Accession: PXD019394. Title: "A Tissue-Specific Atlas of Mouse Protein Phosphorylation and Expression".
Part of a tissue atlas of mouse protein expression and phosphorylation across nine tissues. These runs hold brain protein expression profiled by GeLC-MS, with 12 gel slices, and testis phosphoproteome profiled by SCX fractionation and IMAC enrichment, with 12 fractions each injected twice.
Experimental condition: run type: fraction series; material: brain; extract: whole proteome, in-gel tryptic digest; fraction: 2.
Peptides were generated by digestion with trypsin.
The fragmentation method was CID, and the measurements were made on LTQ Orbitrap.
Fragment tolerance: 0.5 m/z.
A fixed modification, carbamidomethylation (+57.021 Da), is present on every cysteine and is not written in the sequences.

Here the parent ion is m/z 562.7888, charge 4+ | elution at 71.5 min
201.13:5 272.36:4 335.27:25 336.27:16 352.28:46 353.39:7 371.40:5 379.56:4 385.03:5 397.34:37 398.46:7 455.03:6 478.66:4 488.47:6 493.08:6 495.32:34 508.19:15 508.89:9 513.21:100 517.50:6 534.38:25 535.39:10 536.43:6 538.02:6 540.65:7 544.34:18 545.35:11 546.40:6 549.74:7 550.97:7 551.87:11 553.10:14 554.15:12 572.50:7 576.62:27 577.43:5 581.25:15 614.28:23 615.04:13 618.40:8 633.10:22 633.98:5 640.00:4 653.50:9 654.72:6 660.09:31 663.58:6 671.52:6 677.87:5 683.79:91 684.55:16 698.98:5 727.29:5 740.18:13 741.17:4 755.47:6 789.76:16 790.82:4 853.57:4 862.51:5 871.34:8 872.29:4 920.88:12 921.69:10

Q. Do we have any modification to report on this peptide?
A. Modifications to report: none.

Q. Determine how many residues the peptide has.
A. The peptide has 19 residues.

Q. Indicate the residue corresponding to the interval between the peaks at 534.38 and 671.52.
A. With a residue mass of 137.06, histidine (H) matches the gap of 137.14.

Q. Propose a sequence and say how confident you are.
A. TVAHVACNMLHMLVHYVPR
Est. probability: 99%

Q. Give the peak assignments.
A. 201.13: b2; 371.40: y3; 508.19: b5; 534.38: y4; 535.39: y4 M+1; 576.62: y9++; 581.25: y14+++; 614.28: y15+++; 633.10: y10++; 660.09: y16+++ or b17+++; 671.52: y5; 683.79: b12++ or y17+++; 740.18: b13++; 755.47: y12++; 789.76: b14++; 853.57: b8; 871.34: y14++; 920.88: y15++

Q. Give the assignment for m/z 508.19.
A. m/z 508.19 = b5; the first 5 residues (TVAHV), charge 1+.